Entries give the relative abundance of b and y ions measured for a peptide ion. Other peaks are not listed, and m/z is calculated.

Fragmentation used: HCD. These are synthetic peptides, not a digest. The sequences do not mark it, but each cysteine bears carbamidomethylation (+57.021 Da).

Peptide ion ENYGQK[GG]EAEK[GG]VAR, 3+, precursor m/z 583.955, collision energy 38
175.119 (Intensität 509) y1
244.093 (Intensität 320) b2
246.156 (Intensität 490) y2
294.185 (Intensität 60) y4++
345.224 (Intensität 559) y3
358.706 (Intensität 30) y5++
579.815 (Intensität 180) y8++
587.362 (Intensität 599) y4
643.844 (Intensität 70) y9++
672.355 (Intensität 80) y10++
716.405 (Intensität 589) y5
753.887 (Intensität 80) y11++
787.442 (Intensität 999) y6
916.485 (Intensität 769) y7
1158.623 (Intensität 210) y8

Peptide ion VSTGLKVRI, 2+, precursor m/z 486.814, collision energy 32
187.108 (Intensität 200) b2
258.187 (Intensität 20) y4++
288.203 (Intensität 60) y2
314.729 (Intensität 40) y5++
343.240 (Intensität 230) y6++
345.177 (Intensität 20) b4
387.271 (Intensität 190) y3
393.763 (Intensität 649) y7++
421.266 (Intensität 60) b8++
437.279 (Intensität 999) y8++
458.261 (Intensität 10) b5
515.366 (Intensität 350) y4
586.356 (Intensität 10) b6
628.450 (Intensität 120) y5
685.472 (Intensität 400) y6
786.520 (Intensität 400) y7
873.552 (Intensität 310) y8

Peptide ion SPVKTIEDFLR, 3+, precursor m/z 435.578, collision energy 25
175.119 (Intensität 171) y1
185.092 (Intensität 257) b2
218.139 (Intensität 57) y3++
275.653 (Intensität 57) y4++
284.160 (Intensität 57) b3
288.203 (Intensität 257) y2
378.219 (Intensität 86) b7++
412.255 (Intensität 57) b4
435.271 (Intensität 542) y3
435.732 (Intensität 114) b8++
511.287 (Intensität 428) y8++
513.303 (Intensität 114) b5
550.298 (Intensität 999) y4
560.822 (Intensität 799) y9++
609.348 (Intensität 542) y10++
626.387 (Intensität 86) b6
679.341 (Intensität 571) y5
755.430 (Intensität 57) b7
792.425 (Intensität 143) y6
870.457 (Intensität 57) b8
893.473 (Intensität 428) y7
1021.568 (Intensität 57) y8

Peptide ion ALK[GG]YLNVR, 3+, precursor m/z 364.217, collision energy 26
175.119 (Intensität 210) y1
185.128 (Intensität 160) b2
214.137 (Intensität 40) b3++
274.187 (Intensität 220) y2
332.692 (Intensität 20) y5++
388.230 (Intensität 999) y3
427.266 (Intensität 190) b3
453.761 (Intensität 150) y6++
501.314 (Intensität 609) y4
510.303 (Intensität 20) y7++
590.330 (Intensität 110) b4
664.378 (Intensität 619) y5

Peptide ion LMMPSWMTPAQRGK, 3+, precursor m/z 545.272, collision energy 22
147.113 (Intensität 10) y1
245.132 (Intensität 400) b2
328.696 (Intensität 20) y6++
376.172 (Intensität 60) b3
537.779 (Intensität 20) y9++
581.295 (Intensität 30) y10++
629.822 (Intensität 889) y11++
656.384 (Intensität 70) y6
695.342 (Intensität 999) y12++
757.432 (Intensität 20) y7
760.862 (Intensität 200) y13++
888.472 (Intensität 10) y8

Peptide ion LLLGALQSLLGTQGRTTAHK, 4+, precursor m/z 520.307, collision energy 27
147.113 (Intensität 50) y1
227.175 (Intensität 230) b2
284.172 (Intensität 20) y2
340.259 (Intensität 20) b3
385.717 (Intensität 30) y7++
390.551 (Intensität 40) y11+++
449.746 (Intensität 20) y8++
457.256 (Intensität 10) y13+++
468.318 (Intensität 160) b5
500.270 (Intensität 80) y9++
528.781 (Intensität 959) y10++
537.637 (Intensität 10) y15+++
580.323 (Intensität 20) y17+++
581.402 (Intensität 80) b6
585.323 (Intensität 999) y11++
618.018 (Intensität 130) y18+++
641.865 (Intensität 200) y12++
685.381 (Intensität 549) y13++
709.461 (Intensität 50) b7
749.410 (Intensität 140) y14++
761.459 (Intensität 10) b15++
770.427 (Intensität 20) y7
796.493 (Intensität 120) b8
805.952 (Intensität 40) y15++
841.471 (Intensität 20) y16++
869.982 (Intensität 70) y17++
909.577 (Intensität 30) b9

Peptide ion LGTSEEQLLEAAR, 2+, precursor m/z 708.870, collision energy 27
171.113 (Intensität 190) b2
175.119 (Intensität 230) y1
246.156 (Intensität 210) y2
272.160 (Intensität 200) b3
317.193 (Intensität 509) y3
359.193 (Intensität 40) b4
446.236 (Intensität 829) y4
488.235 (Intensität 110) b5
559.320 (Intensität 849) y5
573.293 (Intensität 70) y10++
617.278 (Intensität 100) b6
623.817 (Intensität 160) y11++
652.328 (Intensität 80) y12++
672.404 (Intensität 699) y6
745.336 (Intensität 140) b7
800.462 (Intensität 749) y7
858.420 (Intensität 150) b8
929.505 (Intensität 999) y8
971.504 (Intensität 70) b9
1058.548 (Intensität 559) y9
1100.547 (Intensität 40) b10
1145.580 (Intensität 619) y10
1171.584 (Intensität 30) b11
1242.621 (Intensität 30) b12
1246.627 (Intensität 100) y11
1303.649 (Intensität 220) y12

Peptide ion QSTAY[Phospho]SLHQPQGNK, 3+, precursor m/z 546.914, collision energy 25
147.113 (Intensität 50) y1
216.098 (Intensität 120) b2
318.177 (Intensität 40) y3
404.707 (Intensität 150) y7++
461.249 (Intensität 40) y8++
504.765 (Intensität 340) y9++
543.289 (Intensität 360) y5
626.280 (Intensität 999) y10++
661.798 (Intensität 799) y11++
671.347 (Intensität 80) y6
712.322 (Intensität 460) y12++
746.814 (Intensität 30) b13++
755.838 (Intensität 190) y13++
808.406 (Intensität 30) y7

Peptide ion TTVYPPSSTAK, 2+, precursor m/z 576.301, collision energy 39
147.113 (Intensität 40) y1
203.103 (Intensität 200) b2
218.150 (Intensität 30) y2
295.661 (Intensität 20) y6++
302.171 (Intensität 30) b3
319.198 (Intensität 30) y3
344.187 (Intensität 110) y7++
406.230 (Intensität 60) y4
475.253 (Intensität 10) y9++
493.262 (Intensität 50) y5
590.314 (Intensität 370) y6
687.367 (Intensität 999) y7
850.430 (Intensität 140) y8
949.499 (Intensität 20) y9

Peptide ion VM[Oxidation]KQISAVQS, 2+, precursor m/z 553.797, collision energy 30
106.050 (Intensität 160) y1
234.108 (Intensität 999) y2
247.111 (Intensität 290) b2
333.177 (Intensität 120) y3
375.206 (Intensität 70) b3
387.713 (Intensität 370) b7++
437.247 (Intensität 230) b8++
501.276 (Intensität 200) b9++
503.265 (Intensität 190) b4
504.263 (Intensität 100) y9++
616.349 (Intensität 360) b5
703.381 (Intensität 150) b6
774.418 (Intensität 639) b7
860.484 (Intensität 220) y8
873.486 (Intensität 539) b8

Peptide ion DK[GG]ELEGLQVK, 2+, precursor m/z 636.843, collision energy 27
147.113 (Intensität 140) y1
246.181 (Intensität 130) y2
358.172 (Intensität 260) b2
374.240 (Intensität 150) y3
487.215 (Intensität 230) b3
487.324 (Intensität 40) y4
544.345 (Intensität 410) y5
579.330 (Intensität 280) y9++
600.299 (Intensität 120) b4
673.388 (Intensität 430) y6
729.341 (Intensität 100) b5
786.472 (Intensität 569) y7
899.447 (Intensität 80) b7
915.515 (Intensität 999) y8
1027.505 (Intensität 80) b8
1126.574 (Intensität 90) b9

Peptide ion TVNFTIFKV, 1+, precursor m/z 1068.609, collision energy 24
246.181 (Intensität 98) y2
315.166 (Intensität 157) b3
393.250 (Intensität 333) y3
462.235 (Intensität 176) b4
506.334 (Intensität 411) y4
563.282 (Intensität 509) b5
607.381 (Intensität 372) y5
676.366 (Intensität 999) b6
754.450 (Intensität 176) y6
823.435 (Intensität 881) b7
868.493 (Intensität 450) y7
951.530 (Intensität 803) b8